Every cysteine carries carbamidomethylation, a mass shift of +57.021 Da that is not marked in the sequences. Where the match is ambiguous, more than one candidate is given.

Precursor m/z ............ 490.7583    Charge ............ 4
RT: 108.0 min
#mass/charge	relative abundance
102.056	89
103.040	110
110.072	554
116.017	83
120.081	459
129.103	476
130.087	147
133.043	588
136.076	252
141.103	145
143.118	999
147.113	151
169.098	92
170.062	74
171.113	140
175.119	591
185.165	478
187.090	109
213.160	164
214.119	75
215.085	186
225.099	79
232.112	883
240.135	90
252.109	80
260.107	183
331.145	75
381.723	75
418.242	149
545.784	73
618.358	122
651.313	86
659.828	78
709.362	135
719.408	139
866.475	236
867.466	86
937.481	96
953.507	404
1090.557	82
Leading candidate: GLCVIVNNHSFTSLKDR (confidence 99%)
Molecular formula: C84H138N26O26S
Calculated monoisotopic mass: 1958.9996 Da
Explained intensity: 75%
Backbone bonds with an ion: 11 of 16
Measured neutral mass: 1959.004 Da
Order not fixed by the main ion series: G1-L2, V4-I5, S13-L14, K15-D16
Explained peaks:
* 175.119 = y1
* 418.242 = y3
* 618.358 = y5
* 719.408 = y6
* 866.475 = y7
* 953.507 = y8
* 1090.557 = y9
* 545.784 = y9^2
* 659.828 = y11^2
* 709.362 = y12^2
* 171.113 = b2
* 331.145 = b3
* 651.313 = y11-17^2
* 143.118 = a2
* 185.165 = internal VI-28
* 213.160 = internal VI
* 214.119 = internal VN
* 225.099 = internal HS
* 232.112 = internal CV-28
* 252.109 = internal NH
* 260.107 = internal CV
* 110.072 = immonium H
* 120.081 = immonium F
* 133.043 = immonium C(cam)

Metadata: The sample was prepared from Homo sapiens. Recorded for this sample: material: peripheral blood mononuclear cells; treatment: inflammatory stimulation; extract: cytoplasmic protein fraction; method: Q Exactive, shotgun LC-MS/MS. The enzyme used for digestion was trypsin. Acquired with HCD fragmentation.